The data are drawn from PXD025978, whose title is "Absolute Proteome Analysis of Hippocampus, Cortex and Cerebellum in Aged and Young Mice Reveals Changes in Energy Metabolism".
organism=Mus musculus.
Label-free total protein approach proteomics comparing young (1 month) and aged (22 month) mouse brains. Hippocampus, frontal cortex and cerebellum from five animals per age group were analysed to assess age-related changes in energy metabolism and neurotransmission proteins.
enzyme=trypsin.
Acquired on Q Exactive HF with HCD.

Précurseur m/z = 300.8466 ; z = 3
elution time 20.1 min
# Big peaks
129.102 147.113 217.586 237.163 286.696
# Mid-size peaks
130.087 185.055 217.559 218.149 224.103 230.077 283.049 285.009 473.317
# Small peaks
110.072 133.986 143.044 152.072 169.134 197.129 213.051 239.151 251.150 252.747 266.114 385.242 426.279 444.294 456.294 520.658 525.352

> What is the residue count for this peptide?
It has 8 residues.

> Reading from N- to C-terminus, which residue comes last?
That is lysine (K).

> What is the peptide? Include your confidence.
DNVVRVAK
Estimated probability: 0.98

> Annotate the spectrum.
y1 147.113, y2 218.149, y4 473.317, y4++ 237.163, y5++ 286.696, b2 230.077, y1-H2O 129.102, y1-NH3 130.087, y4-NH3 456.294, b2-NH3 213.051, int VRVA 426.279

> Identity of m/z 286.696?
The m/z 286.696 peak is y5++, meaning the last 5 residues (VRVAK), charge 2+.

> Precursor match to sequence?
The m/z should be 300.8469 in theory, so the error is -1.0 ppm.